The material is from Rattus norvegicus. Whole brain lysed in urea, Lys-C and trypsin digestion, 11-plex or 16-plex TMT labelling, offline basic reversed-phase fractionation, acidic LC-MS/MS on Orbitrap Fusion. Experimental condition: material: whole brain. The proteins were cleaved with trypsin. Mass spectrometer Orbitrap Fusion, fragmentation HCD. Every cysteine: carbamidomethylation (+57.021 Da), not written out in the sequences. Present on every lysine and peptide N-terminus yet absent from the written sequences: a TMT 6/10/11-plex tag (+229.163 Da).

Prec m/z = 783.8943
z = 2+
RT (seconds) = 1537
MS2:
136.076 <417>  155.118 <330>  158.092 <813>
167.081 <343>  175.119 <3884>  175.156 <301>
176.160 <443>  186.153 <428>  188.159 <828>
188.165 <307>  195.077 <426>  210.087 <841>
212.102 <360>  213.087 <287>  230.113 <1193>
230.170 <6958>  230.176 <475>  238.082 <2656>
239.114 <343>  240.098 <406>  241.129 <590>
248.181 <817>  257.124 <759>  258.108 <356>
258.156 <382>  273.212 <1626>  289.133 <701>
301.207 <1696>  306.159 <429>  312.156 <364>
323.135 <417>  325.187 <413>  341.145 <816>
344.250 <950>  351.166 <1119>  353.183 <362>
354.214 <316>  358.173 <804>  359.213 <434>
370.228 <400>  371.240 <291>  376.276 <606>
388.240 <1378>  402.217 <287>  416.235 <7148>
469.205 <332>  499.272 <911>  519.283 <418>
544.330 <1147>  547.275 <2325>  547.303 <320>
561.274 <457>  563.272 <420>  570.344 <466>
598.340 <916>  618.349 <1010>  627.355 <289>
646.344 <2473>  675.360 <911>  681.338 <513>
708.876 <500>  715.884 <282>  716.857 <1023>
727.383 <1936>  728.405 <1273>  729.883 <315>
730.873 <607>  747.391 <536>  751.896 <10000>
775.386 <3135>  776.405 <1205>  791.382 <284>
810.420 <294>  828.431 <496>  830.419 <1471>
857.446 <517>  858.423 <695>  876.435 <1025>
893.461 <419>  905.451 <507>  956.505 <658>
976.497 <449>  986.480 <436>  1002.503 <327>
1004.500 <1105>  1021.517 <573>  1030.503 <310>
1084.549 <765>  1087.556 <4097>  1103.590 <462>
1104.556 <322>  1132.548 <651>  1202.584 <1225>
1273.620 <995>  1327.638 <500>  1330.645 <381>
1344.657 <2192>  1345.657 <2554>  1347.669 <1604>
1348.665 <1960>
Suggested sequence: ADMVETQQLM[Oxidation]R
Probability correct: 0.55
Next best: ADM[Oxidation]VETQQLMR (0.40)
The fragments leave the site open.
Protein match: EH domain-containing protein 2 (Ehd2, Q4V8H8); Position in protein: 221-231; Measured neutral mass: 1565.774 Da
Ion assignments (top candidate): 158.092 is y1-NH3, 175.119 is y1, 230.170 is cleaved tag, 258.156 is y2-CH4SO, 273.212 is a1, 301.207 is b1, 358.173 is internal-TQQ, 371.240 is y3-CH4SO, 388.240 is a2, 416.235 is b2, 519.283 is a3, 547.275 is b3, 618.349 is a4, 627.355 is y5-CH4SO, 646.344 is b4, 728.405 is y6-CH4SO, 747.391 is a5, 751.896 is prec-CH4SO(2+), 775.386 is b5, 857.446 is y7-CH4SO, 858.423 is b6-H2O, 876.435 is b6, 976.497 is a7, 986.480 is b7-H2O, 1002.503 is y8-H2O, 1004.500 is b7, 1087.556 is y9-CH4SO, 1104.556 is a8, 1132.548 is b8, 1202.584 is y10-CH4SO